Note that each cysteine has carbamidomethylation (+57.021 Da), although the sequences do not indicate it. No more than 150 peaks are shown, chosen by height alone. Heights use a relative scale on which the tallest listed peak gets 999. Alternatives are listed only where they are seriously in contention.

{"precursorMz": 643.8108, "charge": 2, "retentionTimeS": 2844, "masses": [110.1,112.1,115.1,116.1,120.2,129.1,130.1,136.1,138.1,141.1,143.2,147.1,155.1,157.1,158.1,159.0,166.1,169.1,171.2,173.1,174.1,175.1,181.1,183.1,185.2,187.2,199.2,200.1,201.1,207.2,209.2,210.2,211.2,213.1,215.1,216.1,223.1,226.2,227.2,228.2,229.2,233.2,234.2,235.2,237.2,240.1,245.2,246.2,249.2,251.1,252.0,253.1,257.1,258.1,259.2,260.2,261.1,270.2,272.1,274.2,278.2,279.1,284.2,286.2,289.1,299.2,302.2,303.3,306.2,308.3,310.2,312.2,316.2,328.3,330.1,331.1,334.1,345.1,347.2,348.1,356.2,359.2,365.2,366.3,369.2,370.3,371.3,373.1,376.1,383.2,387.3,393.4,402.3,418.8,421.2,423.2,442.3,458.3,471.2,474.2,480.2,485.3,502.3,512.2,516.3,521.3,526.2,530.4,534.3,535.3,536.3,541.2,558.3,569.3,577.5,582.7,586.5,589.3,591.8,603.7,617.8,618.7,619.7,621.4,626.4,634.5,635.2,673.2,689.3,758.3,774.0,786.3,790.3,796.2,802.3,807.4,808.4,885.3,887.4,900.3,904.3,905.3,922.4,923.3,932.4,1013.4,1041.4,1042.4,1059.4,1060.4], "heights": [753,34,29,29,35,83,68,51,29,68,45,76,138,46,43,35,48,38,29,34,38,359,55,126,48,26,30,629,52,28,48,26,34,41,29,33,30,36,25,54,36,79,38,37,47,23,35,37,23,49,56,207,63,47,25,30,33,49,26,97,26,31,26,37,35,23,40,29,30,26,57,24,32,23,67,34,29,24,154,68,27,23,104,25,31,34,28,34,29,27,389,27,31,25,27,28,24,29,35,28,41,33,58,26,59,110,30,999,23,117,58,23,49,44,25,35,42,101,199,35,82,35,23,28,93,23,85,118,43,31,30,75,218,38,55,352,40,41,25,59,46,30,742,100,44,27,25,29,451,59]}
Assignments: y1 +R at 175.1 | y2 +V at 274.2 | y3 +L at 387.3 | y4 +D at 502.3 | y5 +S at 589.3 | y6 +W(+31.99) at 807.4 | y7 +D at 922.4 | y8 +H at 1059.4 | y8^2+ at 530.4 | b2 +NI at 228.2 | b3 +H at 365.2 | b4 +D at 480.2 | b7 +W(+31.99)SD at 900.3 | b8 +L at 1013.4 | y3-17 at 370.3 | y6-17 at 790.3 | y8-18^2+ at 521.3 | b2-17 at 211.2 | b3-18 at 347.2 | a2 at 200.1 | imm H at 110.1 | b3 iso1 at 366.3 | y6 iso1 at 808.4 | y7 iso1 at 923.3 | y8 iso1 at 1060.4
Candidate sequences:
- NIHDW(+31.99)SDLVR | 90%
Modifications: dioxidation on W5; Elemental formula: C55H83N17O19; Mass error: +1.5 ppm; Cleavages seen: 8 of 9

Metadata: Organism: Salmonella phage SPN3US. Sample details: material: cells; medium: M9CA medium with glucose. The peptides come from proteins digested with trypsin. Measurements were performed with Orbitrap Fusion Lumos as the instrument. Low-resolution MS/MS; allow 0.5 m/z on fragment masses.